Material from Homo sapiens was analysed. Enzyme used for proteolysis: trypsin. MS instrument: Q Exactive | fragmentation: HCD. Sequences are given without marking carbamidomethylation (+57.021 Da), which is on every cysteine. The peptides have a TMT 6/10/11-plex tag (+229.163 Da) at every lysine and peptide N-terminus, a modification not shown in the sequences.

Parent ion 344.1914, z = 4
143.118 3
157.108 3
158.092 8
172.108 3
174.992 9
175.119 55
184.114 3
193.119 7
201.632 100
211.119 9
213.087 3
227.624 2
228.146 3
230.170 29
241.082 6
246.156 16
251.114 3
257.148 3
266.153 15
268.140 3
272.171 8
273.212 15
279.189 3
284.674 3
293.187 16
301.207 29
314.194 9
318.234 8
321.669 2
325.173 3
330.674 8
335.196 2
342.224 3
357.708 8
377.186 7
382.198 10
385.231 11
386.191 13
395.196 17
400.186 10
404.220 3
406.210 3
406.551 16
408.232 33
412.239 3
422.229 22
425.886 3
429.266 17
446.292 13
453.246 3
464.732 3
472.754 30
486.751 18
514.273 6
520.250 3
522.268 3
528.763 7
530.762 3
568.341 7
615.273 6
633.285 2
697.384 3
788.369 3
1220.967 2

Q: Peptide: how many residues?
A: 9 residues.

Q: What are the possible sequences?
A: {"AQREEEARR": "98%"}

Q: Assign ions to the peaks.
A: y1-H2O = 157.11, y1-NH3 = 158.09, y1 = 175.12, y3-NH3^2+ = 193.12, y3^2+ = 201.63, int. AR = 228.15, intact tag = 230.17, y4-H2O^2+ = 257.15, y4^2+ = 266.15, a1 = 273.21, b3-NH3^2+ = 284.67, b3^2+ = 293.19, b1 = 301.21, y2-NH3 = 314.19, y5-H2O^2+ = 321.67, y5^2+ = 330.67, b4^2+ = 357.71, y3-NH3 = 385.23, y6-H2O^2+ = 386.19, y6^2+ = 395.20, b2-NH3 = 412.24, b5^2+ = 422.23, b2 = 429.27, y7-NH3^2+ = 464.73, b6^2+ = 486.75, y4-NH3 = 514.27, b7^2+ = 522.27, y8-NH3^2+ = 528.76, b3-NH3 = 568.34, b4-NH3 = 697.38

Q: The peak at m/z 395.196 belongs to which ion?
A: The peak at m/z 395.196 comes from y6^2+, that is, the last 6 residues (EEEARR), charge 2+.

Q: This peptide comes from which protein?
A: Putative protein FAM10A5 (ST13P5, Q8NFI4), residues 264 to 272 (not unique: other genes encoding it, 1).